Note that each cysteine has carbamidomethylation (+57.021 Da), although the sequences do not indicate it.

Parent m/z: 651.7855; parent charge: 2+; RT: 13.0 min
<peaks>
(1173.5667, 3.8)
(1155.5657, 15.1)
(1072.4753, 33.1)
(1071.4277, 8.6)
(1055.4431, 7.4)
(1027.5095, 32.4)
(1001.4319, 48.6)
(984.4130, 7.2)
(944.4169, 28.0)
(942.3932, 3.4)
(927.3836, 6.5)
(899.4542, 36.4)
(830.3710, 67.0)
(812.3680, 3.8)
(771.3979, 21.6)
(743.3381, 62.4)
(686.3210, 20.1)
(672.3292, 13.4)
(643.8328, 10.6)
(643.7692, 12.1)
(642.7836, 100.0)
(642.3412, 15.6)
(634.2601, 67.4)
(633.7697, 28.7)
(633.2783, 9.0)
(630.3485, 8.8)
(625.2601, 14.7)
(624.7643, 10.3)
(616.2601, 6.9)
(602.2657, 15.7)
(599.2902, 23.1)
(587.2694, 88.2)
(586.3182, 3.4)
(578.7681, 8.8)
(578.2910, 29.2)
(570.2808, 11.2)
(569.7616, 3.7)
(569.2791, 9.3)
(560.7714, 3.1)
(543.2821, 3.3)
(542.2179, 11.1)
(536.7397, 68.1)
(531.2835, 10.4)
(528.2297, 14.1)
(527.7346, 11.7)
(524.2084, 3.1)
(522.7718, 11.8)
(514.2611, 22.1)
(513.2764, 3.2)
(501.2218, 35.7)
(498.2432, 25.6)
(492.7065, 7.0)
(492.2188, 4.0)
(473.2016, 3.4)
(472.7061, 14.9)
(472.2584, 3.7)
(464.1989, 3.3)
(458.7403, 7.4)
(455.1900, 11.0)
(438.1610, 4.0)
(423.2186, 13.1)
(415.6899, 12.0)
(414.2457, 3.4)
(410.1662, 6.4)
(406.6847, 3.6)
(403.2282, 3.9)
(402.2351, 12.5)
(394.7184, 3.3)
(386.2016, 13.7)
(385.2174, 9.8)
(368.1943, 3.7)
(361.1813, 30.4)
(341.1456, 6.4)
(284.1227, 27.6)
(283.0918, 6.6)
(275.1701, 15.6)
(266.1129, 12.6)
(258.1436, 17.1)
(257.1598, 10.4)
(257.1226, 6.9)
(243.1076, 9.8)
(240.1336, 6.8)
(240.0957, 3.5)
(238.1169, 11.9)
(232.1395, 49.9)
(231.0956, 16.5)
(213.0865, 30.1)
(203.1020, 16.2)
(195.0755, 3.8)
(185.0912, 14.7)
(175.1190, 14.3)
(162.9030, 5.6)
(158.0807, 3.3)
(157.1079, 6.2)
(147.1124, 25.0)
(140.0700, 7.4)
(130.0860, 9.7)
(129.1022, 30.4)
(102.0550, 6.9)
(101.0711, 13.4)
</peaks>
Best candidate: ETAGNSGSTHEGR
ID confidence: 0.99
Mods: none | Elemental formula: C49H79N19O23 | Calculated mass: 1301.5596 Da | Precursor error: -2.4 ppm | Share of listed intensity explained: 56% | Cleavages seen: 12 of 12 | Source protein: Spermatogenesis-defective protein 39 homolog (VIPAS39, Q9H9C1) | Position in protein: 73-85 | Neutral mass: 1301.556 Da | Order taken from the database: none
Interpreted peaks: a1 102.0550 | y1-H2O 157.1079 | y1 175.1190 | a2 203.1020 | b2-H2O 213.0865 | b2 231.0956 | y2 232.1395 | int. AGN 243.1076 | b3-H2O 284.1227 | b4-H2O 341.1456 | y3 361.1813 | y8-H2O 2+ 406.6847 | y8 2+ 415.6899 | b5-H2O 455.1900 | y9-NH3 2+ 464.1989 | y9 2+ 472.7061 | b5 473.2016 | y10-H2O 2+ 492.2188 | y10-NH3 2+ 492.7065 | y4 498.2432 | y10 2+ 501.2218 | y11-H2O 2+ 527.7346 | y11-NH3 2+ 528.2297 | y11 2+ 536.7397 | b6-H2O 542.2179 | y12 2+ 587.2694 | y5 599.2902 | precursor-H2O 2+ 642.7836 | y6 686.3210 | y7 743.3381 | y8-H2O 812.3680 | y8 830.3710 | y9-NH3 927.3836 | b10 942.3932 | y9 944.4169 | y10-NH3 984.4130 | y10 1001.4319 | y11-NH3 1055.4431 | b11 1071.4277 | y11 1072.4753

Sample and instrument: In terms of species, the sample is from Homo sapiens. Digestion of the proteins employed trypsin. The fragments were produced by HCD.